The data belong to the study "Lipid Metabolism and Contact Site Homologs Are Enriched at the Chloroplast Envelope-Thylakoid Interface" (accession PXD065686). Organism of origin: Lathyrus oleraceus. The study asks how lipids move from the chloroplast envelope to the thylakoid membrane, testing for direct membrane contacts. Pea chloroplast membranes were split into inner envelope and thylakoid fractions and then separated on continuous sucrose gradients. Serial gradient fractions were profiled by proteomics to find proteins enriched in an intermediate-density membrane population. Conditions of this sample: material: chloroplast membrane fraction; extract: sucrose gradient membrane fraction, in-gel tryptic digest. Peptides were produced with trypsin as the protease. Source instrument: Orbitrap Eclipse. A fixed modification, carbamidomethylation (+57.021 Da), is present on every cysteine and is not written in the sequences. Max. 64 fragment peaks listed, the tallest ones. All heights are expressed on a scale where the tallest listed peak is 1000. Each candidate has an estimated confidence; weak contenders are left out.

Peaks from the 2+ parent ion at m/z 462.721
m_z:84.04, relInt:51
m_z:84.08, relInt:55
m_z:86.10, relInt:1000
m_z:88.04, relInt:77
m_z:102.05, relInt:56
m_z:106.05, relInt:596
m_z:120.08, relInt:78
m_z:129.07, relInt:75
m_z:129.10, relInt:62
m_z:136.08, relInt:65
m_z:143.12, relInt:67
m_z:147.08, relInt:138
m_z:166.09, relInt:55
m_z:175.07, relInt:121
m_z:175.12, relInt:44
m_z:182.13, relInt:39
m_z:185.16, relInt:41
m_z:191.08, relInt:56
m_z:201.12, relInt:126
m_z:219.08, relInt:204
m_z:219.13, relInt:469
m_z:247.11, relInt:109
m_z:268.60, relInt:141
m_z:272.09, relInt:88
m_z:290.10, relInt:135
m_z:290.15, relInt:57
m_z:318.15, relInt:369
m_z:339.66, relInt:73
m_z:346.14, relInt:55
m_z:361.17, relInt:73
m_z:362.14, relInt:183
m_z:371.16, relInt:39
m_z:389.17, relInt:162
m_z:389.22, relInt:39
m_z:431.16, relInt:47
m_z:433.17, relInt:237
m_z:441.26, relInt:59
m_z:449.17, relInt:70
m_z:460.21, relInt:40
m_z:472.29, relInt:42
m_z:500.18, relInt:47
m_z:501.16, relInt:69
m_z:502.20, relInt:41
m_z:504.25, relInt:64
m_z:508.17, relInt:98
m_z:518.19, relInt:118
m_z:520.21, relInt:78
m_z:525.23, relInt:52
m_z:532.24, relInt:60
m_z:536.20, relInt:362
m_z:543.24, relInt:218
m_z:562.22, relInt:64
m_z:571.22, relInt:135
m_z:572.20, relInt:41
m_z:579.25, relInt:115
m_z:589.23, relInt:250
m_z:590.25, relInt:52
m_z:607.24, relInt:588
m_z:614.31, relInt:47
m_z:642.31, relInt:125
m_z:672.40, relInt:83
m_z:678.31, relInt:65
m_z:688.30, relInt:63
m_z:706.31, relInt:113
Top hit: SSDVM[+15.9949]AVLS (prob. 0.99)
Modified residues: oxidation on M5; Chemical formula: C37H65N9O16S; Bond coverage: 7 of 8; Protein's organism: Pisum sativum; Observed mass: 923.427 Da
Peak assignments:
m_z:84.04, relInt:51, id:?
m_z:84.08, relInt:55, id:?
m_z:86.10, relInt:1000, id:Imm-L/I
m_z:88.04, relInt:77, id:y1-18
m_z:102.05, relInt:56, id:?
m_z:106.05, relInt:596, id:y1
m_z:120.08, relInt:78, id:?
m_z:129.07, relInt:75, id:?
m_z:129.10, relInt:62, id:?
m_z:136.08, relInt:65, id:?
m_z:143.12, relInt:67, id:?
m_z:147.08, relInt:138, id:a2
m_z:166.09, relInt:55, id:?
m_z:175.07, relInt:121, id:b2
m_z:175.12, relInt:44, id:?
m_z:182.13, relInt:39, id:?
m_z:185.16, relInt:41, id:?
m_z:191.08, relInt:56, id:int M[+15.9949]A-28
m_z:201.12, relInt:126, id:y2-18
m_z:219.08, relInt:204, id:int M[+15.9949]A
m_z:219.13, relInt:469, id:y2
m_z:247.11, relInt:109, id:int VM[+15.9949]
m_z:268.60, relInt:141, id:?
m_z:272.09, relInt:88, id:b3-18
m_z:290.10, relInt:135, id:b3
m_z:290.15, relInt:57, id:?
m_z:318.15, relInt:369, id:int VM[+15.9949]A
m_z:339.66, relInt:73, id:?
m_z:346.14, relInt:55, id:?
m_z:361.17, relInt:73, id:a4
m_z:362.14, relInt:183, id:int DVM[+15.9949]
m_z:371.16, relInt:39, id:b4-18
m_z:389.17, relInt:162, id:b4
m_z:389.22, relInt:39, id:?
m_z:431.16, relInt:47, id:?
m_z:433.17, relInt:237, id:int DVM[+15.9949]A
m_z:441.26, relInt:59, id:?
m_z:449.17, relInt:70, id:int SDVM[+15.9949]
m_z:460.21, relInt:40, id:?
m_z:472.29, relInt:42, id:?
m_z:500.18, relInt:47, id:?
m_z:501.16, relInt:69, id:?
m_z:502.20, relInt:41, id:?
m_z:504.25, relInt:64, id:?
m_z:508.17, relInt:98, id:?
m_z:518.19, relInt:118, id:b5-18
m_z:520.21, relInt:78, id:?
m_z:525.23, relInt:52, id:?
m_z:532.24, relInt:60, id:?
m_z:536.20, relInt:362, id:b5
m_z:543.24, relInt:218, id:b6-64
m_z:562.22, relInt:64, id:?
m_z:571.22, relInt:135, id:?
m_z:572.20, relInt:41, id:?
m_z:579.25, relInt:115, id:a6
m_z:589.23, relInt:250, id:b6-18
m_z:590.25, relInt:52, id:?
m_z:607.24, relInt:588, id:b6
m_z:614.31, relInt:47, id:?
m_z:642.31, relInt:125, id:b7-64
m_z:672.40, relInt:83, id:?
m_z:678.31, relInt:65, id:a7
m_z:688.30, relInt:63, id:b7-18
m_z:706.31, relInt:113, id:b7